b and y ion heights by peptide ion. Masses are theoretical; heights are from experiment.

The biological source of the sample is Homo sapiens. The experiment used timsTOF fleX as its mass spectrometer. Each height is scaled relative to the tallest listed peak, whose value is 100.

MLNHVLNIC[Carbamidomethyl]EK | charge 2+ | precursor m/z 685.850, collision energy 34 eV
245.13	41	b_2
436.19	58	y_3
496.23	40	b_4
549.27	51	y_4
595.30	52	b_5
663.31	33	y_5
708.39	100	b_6
776.40	29	y_6
822.43	29	b_7
875.47	39	y_7
935.51	35	b_8
1012.52	51	y_8
1095.54	28	b_9
1126.57	31	y_9
1224.59	25	b_10

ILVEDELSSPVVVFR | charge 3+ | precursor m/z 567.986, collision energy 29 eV
227.18	77	b_2
326.24	47	b_3
421.26	49	y_3
455.29	100	b_4
520.32	41	y_4
570.31	54	b_5
619.39	38	y_5
699.36	14	b_6
716.45	44	y_6
803.48	46	y_7
812.44	56	b_7
890.51	74	y_8
899.47	52	b_8
1247.66	23	y_11

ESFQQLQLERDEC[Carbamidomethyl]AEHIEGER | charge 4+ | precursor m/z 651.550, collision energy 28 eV
304.16	33	y_2
361.18	100	y_3
490.23	48	y_4
492.21	49	b_4
615.26	90	y_10^2+
620.27	92	b_5
740.37	76	y_6

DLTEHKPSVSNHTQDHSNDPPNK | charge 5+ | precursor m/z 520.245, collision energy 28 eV
358.21	36	y_3
455.26	43	y_4
512.23	100	y_9^2+
570.29	32	y_5
596.27	25	b_5
626.78	27	y_11^2+
684.33	42	y_6
695.31	34	y_12^2+
724.36	84	b_6
771.36	40	y_7
795.85	44	y_14^2+
821.42	31	b_7
888.90	57	y_16^2+
908.42	25	y_8
1001.47	52	y_18^2+
1007.52	6	b_9

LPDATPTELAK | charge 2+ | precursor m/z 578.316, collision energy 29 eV
211.14	20	b_2
326.17	9	b_3
331.23	8	y_3
397.21	9	b_4
460.28	5	y_4
498.26	44	b_5
561.32	13	y_5
595.31	12	b_6
658.38	100	y_6
696.36	12	b_7
759.42	68	y_7
825.40	27	b_8
830.46	65	y_8
938.48	18	b_9
945.49	99	y_9
1009.52	17	b_10
1042.54	35	y_10

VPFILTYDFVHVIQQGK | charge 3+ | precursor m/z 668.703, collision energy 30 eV
457.28	31	b_4
573.34	31	y_5
666.85	39	b_11^2+
667.35	100	y_11^2+
671.41	29	b_6
672.40	49	y_6
716.39	53	b_12^2+
717.87	30	y_12^2+
774.41	68	y_13^2+
830.96	41	y_14^2+
834.48	35	b_7
904.49	51	y_15^2+
908.53	29	y_8
1170.63	20	y_10

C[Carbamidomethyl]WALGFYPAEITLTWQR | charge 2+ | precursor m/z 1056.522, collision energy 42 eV
303.18	50	y_2
347.12	100	b_2
418.15	45	b_3
489.26	56	y_3
531.24	68	b_4
588.26	93	b_5
590.30	44	y_4
703.39	48	y_5
735.33	91	b_6
804.44	58	y_6
898.39	56	b_7
917.52	37	y_7
995.44	14	b_8
1046.56	24	y_8
1066.48	13	b_9
1117.60	45	y_9
1195.52	29	b_10
1214.65	49	y_10
1308.61	38	b_11
1377.72	35	y_11
1522.74	50	b_13
1524.78	54	y_12
1581.81	26	y_13

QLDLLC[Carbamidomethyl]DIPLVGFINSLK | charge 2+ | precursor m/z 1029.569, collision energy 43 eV
242.15	61	b_2
347.23	30	y_3
357.18	31	b_3
461.27	26	y_4
470.26	43	b_4
574.36	33	y_5
583.34	42	b_5
721.42	31	y_6
743.38	50	b_6
778.45	100	y_7
858.40	44	b_7
877.51	41	y_8
971.49	28	b_8
990.60	36	y_9
1087.65	57	y_10
1181.62	24	b_10
1200.74	34	y_11
1280.69	27	b_11
1315.76	25	y_12
1475.79	15	y_13
1484.78	34	b_13

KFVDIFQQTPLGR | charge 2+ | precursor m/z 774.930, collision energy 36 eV
442.28	10	y_4
490.27	42	b_4
543.32	70	y_5
603.35	80	b_5
671.38	40	y_6
750.42	34	b_6
799.44	51	y_7
878.48	45	b_7
946.51	100	y_8
1059.59	10	y_9
1107.58	31	b_9
1174.62	50	y_10
1273.69	96	y_11
1420.76	24	y_12

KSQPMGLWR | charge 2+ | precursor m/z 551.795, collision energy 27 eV
474.28	44	y_3
531.30	73	y_4
662.34	100	y_5
759.40	66	y_6
887.46	51	y_7
974.49	13	y_8

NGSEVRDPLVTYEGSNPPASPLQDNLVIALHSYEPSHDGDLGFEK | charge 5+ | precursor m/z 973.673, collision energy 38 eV
593.33	100	y_5
643.32	25	b_6
730.85	78	b_13^2+
758.34	44	b_7
759.37	60	b_14^2+
859.90	77	b_16^2+
951.44	83	y_17^2+
968.48	23	b_9
1067.55	98	b_10
1114.06	47	y_20^2+
1168.60	49	b_11
1331.66	48	b_12
1460.70	31	b_13
1573.78	36	y_29^2+

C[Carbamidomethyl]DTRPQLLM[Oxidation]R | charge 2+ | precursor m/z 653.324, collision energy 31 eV
533.21	53	b_4
548.32	39	y_4
758.33	62	b_6
773.43	100	y_6
871.41	77	b_7
984.49	30	b_8
1131.53	33	b_9

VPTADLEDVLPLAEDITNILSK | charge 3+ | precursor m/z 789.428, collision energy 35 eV
234.14	20	y_2
347.23	22	y_3
460.31	8	y_4
516.78	24	y_9^2+
552.30	20	y_10^2+
574.36	20	y_5
597.32	5	b_6
608.84	20	y_11^2+
657.37	100	y_12^2+
675.40	34	y_6
713.91	21	y_13^2+
726.37	16	b_7
788.49	21	y_7
841.39	28	b_8
903.51	14	y_8
940.46	47	b_9
1032.56	36	y_9
1053.55	52	b_10
1085.58	13	y_20^2+
1103.59	24	y_10
1216.68	8	y_11
1263.68	11	b_12
1313.73	25	y_12
1334.72	7	b_13